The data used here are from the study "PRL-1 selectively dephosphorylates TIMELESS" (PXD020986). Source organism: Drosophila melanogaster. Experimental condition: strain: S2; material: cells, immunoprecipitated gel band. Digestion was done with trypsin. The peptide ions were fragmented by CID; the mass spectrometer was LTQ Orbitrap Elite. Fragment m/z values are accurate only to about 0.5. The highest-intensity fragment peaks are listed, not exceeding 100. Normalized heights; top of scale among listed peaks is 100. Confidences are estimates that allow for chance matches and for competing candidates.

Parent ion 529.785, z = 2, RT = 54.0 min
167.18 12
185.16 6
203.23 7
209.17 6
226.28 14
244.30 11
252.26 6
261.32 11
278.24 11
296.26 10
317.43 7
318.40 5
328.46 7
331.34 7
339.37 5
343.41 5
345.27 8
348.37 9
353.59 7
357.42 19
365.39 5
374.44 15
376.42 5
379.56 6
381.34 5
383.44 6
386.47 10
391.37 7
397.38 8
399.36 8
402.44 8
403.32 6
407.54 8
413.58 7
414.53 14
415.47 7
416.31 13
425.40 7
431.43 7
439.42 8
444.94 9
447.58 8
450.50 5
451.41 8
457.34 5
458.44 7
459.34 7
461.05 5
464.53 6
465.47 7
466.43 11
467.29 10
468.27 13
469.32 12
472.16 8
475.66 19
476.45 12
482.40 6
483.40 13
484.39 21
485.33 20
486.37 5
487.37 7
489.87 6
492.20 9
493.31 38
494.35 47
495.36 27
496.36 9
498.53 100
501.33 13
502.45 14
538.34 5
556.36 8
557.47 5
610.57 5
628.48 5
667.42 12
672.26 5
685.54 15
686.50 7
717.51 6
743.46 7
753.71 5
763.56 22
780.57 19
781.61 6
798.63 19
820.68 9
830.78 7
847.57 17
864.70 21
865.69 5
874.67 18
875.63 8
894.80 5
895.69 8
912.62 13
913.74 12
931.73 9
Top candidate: H(+57.02)TIFELNK - outside chance; alternatively (+57.02)-HTIFELNK - outside chance
Positional isomers that this scan does not fully resolve.
Neutral mass: 1057.555 Da
Fragment assignments (best match): 167.18 a1 | 244.30 y2-NH3 | 261.32 y2 | 278.24 b2-H2O | 296.26 b2 | 357.42 y3-NH3 | 374.44 y3 | 381.34 a3 | 391.37 b3-H2O | 667.42 b5-H2O | 685.54 b5 | 686.50 b5 M+1 | 763.56 y6 | 780.57 b6-H2O | 781.61 b6-H2O M+1 | 798.63 b6 | 864.70 y7 | 865.69 y7 M+1 | 895.69 b7-NH3 | 912.62 b7